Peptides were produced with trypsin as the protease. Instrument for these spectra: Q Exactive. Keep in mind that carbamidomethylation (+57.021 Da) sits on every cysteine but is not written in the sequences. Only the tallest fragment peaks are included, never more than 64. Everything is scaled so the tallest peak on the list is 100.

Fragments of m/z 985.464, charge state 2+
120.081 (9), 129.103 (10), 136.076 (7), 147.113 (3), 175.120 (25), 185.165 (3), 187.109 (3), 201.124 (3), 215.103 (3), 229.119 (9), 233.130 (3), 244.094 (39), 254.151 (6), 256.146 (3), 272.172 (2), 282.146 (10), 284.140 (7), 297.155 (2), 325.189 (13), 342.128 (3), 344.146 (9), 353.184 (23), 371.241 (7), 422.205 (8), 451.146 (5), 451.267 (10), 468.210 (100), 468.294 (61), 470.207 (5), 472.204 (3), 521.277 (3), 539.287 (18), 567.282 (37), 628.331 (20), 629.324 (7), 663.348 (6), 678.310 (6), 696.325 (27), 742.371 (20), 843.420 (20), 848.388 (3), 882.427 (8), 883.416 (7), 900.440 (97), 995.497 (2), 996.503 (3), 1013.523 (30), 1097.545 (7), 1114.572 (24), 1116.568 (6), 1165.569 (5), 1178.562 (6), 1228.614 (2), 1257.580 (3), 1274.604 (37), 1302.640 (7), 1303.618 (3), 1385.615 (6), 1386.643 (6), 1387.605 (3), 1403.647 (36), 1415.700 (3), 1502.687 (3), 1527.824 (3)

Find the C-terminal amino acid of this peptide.
R = arginine.

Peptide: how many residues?
18 amino acid residues.

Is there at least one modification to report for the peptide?
Yes (cyclisation to pyroglutamate on the N-terminus).

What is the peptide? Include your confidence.
[Gln->pyro-Glu]-QLGADVECTLGTNCPPVR
ID confidence: 99%

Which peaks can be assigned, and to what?
175.120 y(1); 371.241 y(3); 468.294 y(4); 628.331 y(5); 742.371 y(6); 843.420 y(7); 900.440 y(8); 1013.523 y(9); 1114.572 y(10); 1274.604 y(11); 1403.647 y(12); 282.146 b(3); 353.184 b(4); 468.210 b(5); 567.282 b(6); 696.325 b(7); 451.267 y(4)-NH3; 882.427 y(8)-H2O; 883.416 y(8)-NH3; 996.503 y(9)-NH3; 1097.545 y(10)-NH3; 1257.580 y(11)-NH3; 678.310 b(7)-H2O; 254.151 a(3); 325.189 a(4); 539.287 a(6); 187.109 int(DV-CO); 201.124 int(VE-CO); 215.103 int(DV); 229.119 int(VE); 244.094 int(GAD); 344.146 int(DVE)

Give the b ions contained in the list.
b3, b4, b5, b6 and b7.